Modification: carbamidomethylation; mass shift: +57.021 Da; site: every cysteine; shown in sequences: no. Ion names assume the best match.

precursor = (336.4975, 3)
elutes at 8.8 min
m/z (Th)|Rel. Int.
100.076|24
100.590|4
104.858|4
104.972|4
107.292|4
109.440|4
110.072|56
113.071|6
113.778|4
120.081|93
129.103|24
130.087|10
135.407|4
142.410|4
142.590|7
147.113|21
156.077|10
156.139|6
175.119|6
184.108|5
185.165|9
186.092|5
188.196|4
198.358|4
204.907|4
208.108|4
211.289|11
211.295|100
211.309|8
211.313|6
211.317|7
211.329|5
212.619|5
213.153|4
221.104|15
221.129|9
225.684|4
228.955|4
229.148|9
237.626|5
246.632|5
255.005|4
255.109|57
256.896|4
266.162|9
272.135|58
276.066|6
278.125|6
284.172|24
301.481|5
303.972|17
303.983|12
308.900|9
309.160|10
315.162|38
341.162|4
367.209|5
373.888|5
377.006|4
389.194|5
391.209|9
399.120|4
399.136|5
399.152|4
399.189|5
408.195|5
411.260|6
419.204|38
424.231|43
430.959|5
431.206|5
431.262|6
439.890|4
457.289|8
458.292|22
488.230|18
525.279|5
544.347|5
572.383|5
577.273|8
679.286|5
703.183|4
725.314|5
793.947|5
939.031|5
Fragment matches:
* 147.11 = y1
* 284.17 = y2
* 142.59 = y2++
* 431.21 = y3
* 488.23 = y4
* 272.14 = b2
* 419.20 = b3
* 577.27 = b5
* 129.10 = y1-H2O
* 130.09 = y1-NH3
* 266.16 = y2-H2O
* 367.21 = y3-CH4SO
* 424.23 = y4-CH4SO
* 525.28 = y5-CH4SO
* 255.11 = b2-NH3
* 391.21 = a3
* 315.16 = precursor-CH4SO+++
* 110.07 = imm. H
* 120.08 = imm. F
Peptide matches:
- DRFTGM(+15.99)HK 99%
Modifications: oxidation on M6 | Monoisotopic mass: 1006.4654 Da | Precursor error: +5.2 ppm | Bonds covered: 6 of 7 | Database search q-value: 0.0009 | Organism: Mus musculus | Measured neutral mass: 1006.471 Da | Stretches of unproven order: D1-R2

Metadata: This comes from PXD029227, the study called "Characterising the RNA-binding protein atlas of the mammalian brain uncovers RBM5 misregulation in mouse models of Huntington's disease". The sample material stems from Mus musculus. Experimental condition: material: brain hemisphere dissociated cells; genotype: wild type (R6/2 littermate); treatment: UV cross-linked (254 nm); extract: oligo(dT) pull-down of RNA-bound peptides; method: Q Exactive HF, C18 nanoLC, DDA. Proteolytic enzyme: trypsin. Fragmentation = HCD.